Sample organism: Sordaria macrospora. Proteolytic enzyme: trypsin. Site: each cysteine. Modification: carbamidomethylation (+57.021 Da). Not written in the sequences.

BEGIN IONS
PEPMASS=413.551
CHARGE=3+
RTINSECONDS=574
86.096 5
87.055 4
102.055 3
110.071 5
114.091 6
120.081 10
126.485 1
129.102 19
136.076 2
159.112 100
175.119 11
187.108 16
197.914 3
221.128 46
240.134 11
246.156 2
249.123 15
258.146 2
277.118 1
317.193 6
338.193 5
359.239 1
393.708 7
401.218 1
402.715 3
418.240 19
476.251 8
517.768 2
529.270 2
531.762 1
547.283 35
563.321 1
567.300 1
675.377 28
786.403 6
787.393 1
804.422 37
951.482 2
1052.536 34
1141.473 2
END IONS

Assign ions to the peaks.
175.119: y1 +R, 246.156: y2 +A, 317.193: y3 +A, 418.240: y4 +T, 547.283: y5 +E, 675.377: y6 +K, 338.193: y6++, 804.422: y7 +E, 402.715: y7++, 951.482: y8 +F, 476.251: y8++, 1052.536: y9 +T, 187.108: b2 +SV, 401.218: y4-NH3, 529.270: y5-H2O, 786.403: y7-H2O, 787.393: y7-NH3, 393.708: y7-H2O++, 517.768: y9-H2O++, 567.300: y10-H2O++, 159.112: a2, 221.128: internal TF-CO, 240.134: internal EK-H2O, 249.123: internal TF, 258.146: internal EK, 277.118: internal FE, 102.055: Imm-E, 120.081: Imm-F

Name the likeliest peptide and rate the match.
* SVTFEKETAAR (confident)

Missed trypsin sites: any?
Yes: after K6 (1 in all).

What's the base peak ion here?
That's a2 at m/z 159.112, in other words the first 2 residues (SV), charge 1+, minus CO.

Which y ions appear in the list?
y1, y2, y3, y4, y5, y6, y7, y8 and y9.

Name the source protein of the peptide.
RRM domain-containing protein (SMACR_00702, A0A8S8ZWS9), residues 43 to 53.